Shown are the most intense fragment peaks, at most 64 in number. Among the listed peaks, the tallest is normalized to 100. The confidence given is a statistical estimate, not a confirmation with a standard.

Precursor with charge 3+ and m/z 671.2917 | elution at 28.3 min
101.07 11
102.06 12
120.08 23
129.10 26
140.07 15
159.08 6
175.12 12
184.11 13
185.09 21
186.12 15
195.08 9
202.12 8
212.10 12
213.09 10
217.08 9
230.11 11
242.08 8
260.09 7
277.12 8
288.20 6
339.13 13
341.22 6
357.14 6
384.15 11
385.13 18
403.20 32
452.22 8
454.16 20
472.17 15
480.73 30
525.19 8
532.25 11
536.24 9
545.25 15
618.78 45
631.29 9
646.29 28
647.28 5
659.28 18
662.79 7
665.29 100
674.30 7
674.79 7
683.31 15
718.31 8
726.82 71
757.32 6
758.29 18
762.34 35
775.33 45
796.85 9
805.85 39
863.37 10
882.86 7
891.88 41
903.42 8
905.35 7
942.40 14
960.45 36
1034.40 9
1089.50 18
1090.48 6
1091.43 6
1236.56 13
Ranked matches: {"QTGDSASEFEGKENEGGNR": "secure, 99%"}
Modified residues: none | Chemical formula: C79H122N26O36 | Calculated monoisotopic mass: 2010.8515 Da | Mass error: +0.9 ppm | Matched intensity: 82% | Backbone bonds with an ion: 16 of 18 | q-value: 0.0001 | Precursor neutral mass: 2010.853 Da
Ions assigned:
101.07,a_1
102.06,imm(E)
120.08,imm(F)
159.08,internal-TG
175.12,y_1
186.12,internal-GK
202.12,a_2
212.10,b_2-H2O
213.09,b_2-NH3
217.08,internal-SE
230.11,b_2
242.08,internal-GDS-H2O
260.09,internal-GDS
277.12,internal-EF
384.15,b_4-H2O
385.13,b_4-NH3
403.20,y_4
452.22,y_8++
472.17,b_5-NH3
480.73,y_9++
532.25,y_5
536.24,y_10-H2O++
545.25,y_10++
618.78,y_11++
646.29,y_6
665.29,precursor-H2O+++
674.30,y_12-H2O++
674.79,b_13-H2O++
683.31,y_12++
718.31,y_13-NH3++
726.82,y_13++
757.32,y_7-H2O
758.29,b_8-H2O
762.34,y_14++
775.33,y_7
796.85,y_15-H2O++
805.85,y_15++
863.37,y_16++
891.88,y_17++
903.42,y_8
905.35,b_9-H2O
942.40,y_18++
960.45,y_9
1034.40,b_10-H2O
1089.50,y_10
1091.43,b_11-H2O
1236.56,y_11

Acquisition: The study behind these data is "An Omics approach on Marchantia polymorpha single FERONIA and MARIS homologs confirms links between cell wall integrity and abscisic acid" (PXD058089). Derived from Marchantia polymorpha. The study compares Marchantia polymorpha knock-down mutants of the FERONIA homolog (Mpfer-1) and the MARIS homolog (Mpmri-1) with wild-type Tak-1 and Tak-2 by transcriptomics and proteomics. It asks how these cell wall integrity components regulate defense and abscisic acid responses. Conditions of this sample: run type: fraction series; material: thallus with rhizoids; pooled conditions: Tak-1, Tak-2, Mpfer-1, Mpmri-1; extract: strong cation exchange fractionation; fraction: SCX fraction 5. Protease for the digest: trypsin. Data were collected with HCD fragmentation on Q Exactive Plus.